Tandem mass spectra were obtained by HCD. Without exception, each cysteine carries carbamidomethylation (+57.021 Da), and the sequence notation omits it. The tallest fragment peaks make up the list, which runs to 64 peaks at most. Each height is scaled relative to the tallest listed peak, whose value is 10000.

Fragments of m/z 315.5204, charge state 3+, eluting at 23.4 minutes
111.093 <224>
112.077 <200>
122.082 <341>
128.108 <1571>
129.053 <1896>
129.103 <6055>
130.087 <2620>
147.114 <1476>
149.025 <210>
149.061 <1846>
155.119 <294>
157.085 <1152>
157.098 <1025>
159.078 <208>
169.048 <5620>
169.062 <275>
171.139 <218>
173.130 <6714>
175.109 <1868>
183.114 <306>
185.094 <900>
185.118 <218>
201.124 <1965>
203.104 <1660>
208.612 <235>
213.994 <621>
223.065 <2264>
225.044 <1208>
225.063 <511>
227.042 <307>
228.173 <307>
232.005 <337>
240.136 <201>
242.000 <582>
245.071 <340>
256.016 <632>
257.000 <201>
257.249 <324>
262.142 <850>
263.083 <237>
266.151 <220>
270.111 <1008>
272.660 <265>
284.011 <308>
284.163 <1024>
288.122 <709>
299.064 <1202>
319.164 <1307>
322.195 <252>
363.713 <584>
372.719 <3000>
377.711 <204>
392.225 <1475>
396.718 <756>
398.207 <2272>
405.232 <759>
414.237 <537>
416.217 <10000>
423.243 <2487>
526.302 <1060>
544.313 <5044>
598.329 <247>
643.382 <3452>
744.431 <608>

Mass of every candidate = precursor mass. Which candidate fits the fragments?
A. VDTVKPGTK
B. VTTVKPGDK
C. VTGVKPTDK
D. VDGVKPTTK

VTTVKPGDK (B). How many b and y ions match? 2 for A, 13 for B, 6 for C and 3 for D.

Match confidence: 99%
Peak annotations: 129.103: y1-H2O; 130.087: y1-NH3; 147.114: y1; 173.130: a2; 175.109: TT-CO internal; 183.114: b2-H2O; 185.094: TT-H2O internal; 201.124: b2; 203.104: TT internal; 208.612: y4 2+; 228.173: VK internal; 262.142: y2; 270.111: PGD internal; 272.660: y5 2+; 284.163: b3-H2O; 319.164: y3; 322.195: y6 2+; 363.713: y7-H2O 2+; 372.719: y7 2+; 398.207: y4-H2O; 414.237: y8-H2O 2+; 416.217: y4; 423.243: y8 2+; 526.302: y5-H2O; 544.313: y5; 643.382: y6; 744.431: y7